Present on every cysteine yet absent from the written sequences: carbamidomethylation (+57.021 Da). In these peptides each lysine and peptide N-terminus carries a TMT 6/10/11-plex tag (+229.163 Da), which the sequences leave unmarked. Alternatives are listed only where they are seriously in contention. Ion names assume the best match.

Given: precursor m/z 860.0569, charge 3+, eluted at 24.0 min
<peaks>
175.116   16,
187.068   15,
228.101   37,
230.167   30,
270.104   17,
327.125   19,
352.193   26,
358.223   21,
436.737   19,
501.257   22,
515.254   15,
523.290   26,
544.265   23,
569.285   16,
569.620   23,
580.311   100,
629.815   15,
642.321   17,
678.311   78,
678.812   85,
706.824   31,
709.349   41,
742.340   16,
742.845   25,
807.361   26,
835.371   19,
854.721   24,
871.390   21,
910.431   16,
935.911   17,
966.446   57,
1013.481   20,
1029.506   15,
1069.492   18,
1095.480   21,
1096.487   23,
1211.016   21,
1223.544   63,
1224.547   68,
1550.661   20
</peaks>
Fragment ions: 175.116 [y1], 523.290 [y5], 580.311 [y6], 709.349 [y7], 966.446 [y10], 1095.480 [y11], 1223.544 [y13], 358.223 [b1], 1029.506 [b6], 515.254 [b6²⁺], 678.311 [b10²⁺], 706.824 [b11²⁺], 742.340 [b12²⁺], 835.371 [b14²⁺], 352.193 [y3-NH3], 1069.492 [b7-NH3], 187.068 [int. EG], 270.104 [int. PGD], 327.125 [int. GPGD], 230.167 [intact tag], 678.812 [b10²⁺+i], 742.845 [b12²⁺+i], 1096.487 [y11+i], 1224.547 [y13+i]
Rank 1: QQREEEGPGDGAEGAEEGPGPPR [99%]
Elemental formula: C102[13C]4H165N32[15N]O42; Calculated monoisotopic mass: 2577.1894 Da; Precursor error: -15.7 ppm; Explained intensity: 71%; Cleavages seen: 11 of 22; Protein: Rho guanine nucleotide exchange factor 19 (Arhgef19, Q8BWA8); Taxon: Mus musculus; Residues the ladder does not order: Q2-E6, G7-D10, A15-E16, P19-P22

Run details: The sample was prepared from Mus musculus. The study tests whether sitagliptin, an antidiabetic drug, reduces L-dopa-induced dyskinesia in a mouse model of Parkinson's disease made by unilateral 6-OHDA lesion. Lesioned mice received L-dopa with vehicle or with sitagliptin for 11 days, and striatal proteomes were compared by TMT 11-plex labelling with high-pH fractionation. Enzyme: trypsin. The peptide ions were fragmented by HCD; the mass spectrometer was Orbitrap Exploris 240.